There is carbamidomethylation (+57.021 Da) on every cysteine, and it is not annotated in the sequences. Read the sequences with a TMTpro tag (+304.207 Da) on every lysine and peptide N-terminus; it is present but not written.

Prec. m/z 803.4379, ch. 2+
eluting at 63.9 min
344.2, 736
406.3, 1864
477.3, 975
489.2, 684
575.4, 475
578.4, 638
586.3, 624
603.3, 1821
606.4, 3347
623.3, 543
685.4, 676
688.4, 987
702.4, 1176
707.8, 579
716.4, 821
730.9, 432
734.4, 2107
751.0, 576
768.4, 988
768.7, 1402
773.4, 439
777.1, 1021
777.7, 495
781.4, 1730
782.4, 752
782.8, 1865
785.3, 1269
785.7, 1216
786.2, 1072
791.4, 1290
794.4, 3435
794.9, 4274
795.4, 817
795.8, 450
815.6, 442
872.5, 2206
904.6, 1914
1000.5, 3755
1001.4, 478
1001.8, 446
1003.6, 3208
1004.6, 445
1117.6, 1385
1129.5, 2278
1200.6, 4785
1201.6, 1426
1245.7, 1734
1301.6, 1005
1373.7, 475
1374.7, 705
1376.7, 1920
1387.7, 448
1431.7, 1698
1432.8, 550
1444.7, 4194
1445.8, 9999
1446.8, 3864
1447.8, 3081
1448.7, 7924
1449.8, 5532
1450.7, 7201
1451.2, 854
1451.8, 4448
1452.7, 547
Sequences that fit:
1. TAEQGLVNQWR: 0.99
Mods: only the fixed ones | Calculated mass: 1604.8595 Da | Mass error: +1.1 ppm | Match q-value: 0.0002 | Protein match: Transcriptional regulator, MarR family (KY5_0861c, A0A291Q2C6) | Residues: 5-15 | Protein's organism: Streptomyces formicae
Peak assignments: y2-17 = 344.2, b1 = 406.3, b2 = 477.3, y3 = 489.2, a3 = 578.4, y4-17 = 586.3, y4 = 603.3, b3 = 606.4, y5-17 = 685.4, y5 = 702.4, b4-18 = 716.4, b4 = 734.4, b5-18 = 773.4, b5 = 791.4, precursor-18^2 = 794.9, y6 = 815.6, y7 = 872.5, b6 = 904.6, y8 = 1000.5, y8 isotope = 1001.4, b7 = 1003.6, b7 isotope = 1004.6, b8 = 1117.6, y9 = 1129.5, y10 = 1200.6, y10 isotope = 1201.6, b9 = 1245.7, b10 = 1431.7, b10 isotope = 1432.8

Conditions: Source species: Streptomyces formicae. Sample conditions: material: whole-cell biomass; medium: SFM agar; time: 5 days growth. Proteins were cut into peptides with trypsin. Spectra from Orbitrap Eclipse, fragmentation method CID. The fragment scans are low resolution (about ±0.5 m/z).